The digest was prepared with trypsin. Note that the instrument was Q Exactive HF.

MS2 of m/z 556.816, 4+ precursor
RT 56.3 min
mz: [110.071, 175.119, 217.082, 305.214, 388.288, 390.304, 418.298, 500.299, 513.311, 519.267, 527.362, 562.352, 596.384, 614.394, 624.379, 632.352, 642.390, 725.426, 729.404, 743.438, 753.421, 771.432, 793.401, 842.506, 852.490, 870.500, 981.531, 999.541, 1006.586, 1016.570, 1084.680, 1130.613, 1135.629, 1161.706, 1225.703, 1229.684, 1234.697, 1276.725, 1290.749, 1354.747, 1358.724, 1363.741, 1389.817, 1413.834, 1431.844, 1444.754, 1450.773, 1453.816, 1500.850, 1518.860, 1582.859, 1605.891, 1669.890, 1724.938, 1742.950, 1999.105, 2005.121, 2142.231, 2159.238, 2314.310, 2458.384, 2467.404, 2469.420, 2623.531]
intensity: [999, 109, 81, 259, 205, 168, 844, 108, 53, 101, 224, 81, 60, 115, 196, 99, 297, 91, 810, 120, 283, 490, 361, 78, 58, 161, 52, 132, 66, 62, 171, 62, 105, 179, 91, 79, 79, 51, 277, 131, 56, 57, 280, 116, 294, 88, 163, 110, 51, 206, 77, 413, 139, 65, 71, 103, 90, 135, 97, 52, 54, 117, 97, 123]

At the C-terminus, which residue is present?
Arginine, symbol R.

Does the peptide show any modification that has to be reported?
Yes, it carries a TMTpro tag on the N-terminus, a TMTpro tag on K7 and oxidation on M10.

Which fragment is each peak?
110.071 = Imm-H, 175.119 = y1, 217.082 = int. SE, 305.214 = whole tag, 390.304 = a1, 418.298 = b1, 519.267 = y4-CH4SO, 527.362 = a2, 562.352 = int. EK(tmtpro), 614.394 = a3, 624.379 = b3-H2O, 632.352 = y5-CH4SO, 642.390 = b3, 729.404 = y6-CH4SO, 743.438 = a4, 753.421 = b4-H2O, 771.432 = b4, 793.401 = y6, 842.506 = a5, 852.490 = b5-H2O, 870.500 = b5, 981.531 = b6-H2O, 999.541 = b6, 1016.570 = b12-H2O(2+), 1161.706 = y7-CH4SO, 1225.703 = y7, 1290.749 = y8-CH4SO, 1354.747 = y8, 1389.817 = y9-CH4SO, 1413.834 = b7-H2O, 1431.844 = b7, 1453.816 = y9, 1518.860 = y10-CH4SO, 1582.859 = y10, 1605.891 = y11-CH4SO, 1669.890 = y11, 1742.950 = y12-CH4SO

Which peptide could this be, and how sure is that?
1. (tmtpro)-LHSEVEK(tmtpro)PLM(ox)NFR | secure, 99%

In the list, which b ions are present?
b1, b3, b4, b5, b6 and b7.

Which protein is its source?
Growth arrest-specific protein 7 (Gas7, O55148), residues 241 to 253.

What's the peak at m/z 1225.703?
m/z 1225.703 represents y7, namely the last 7 residues (KPLMNFR), charge 1+.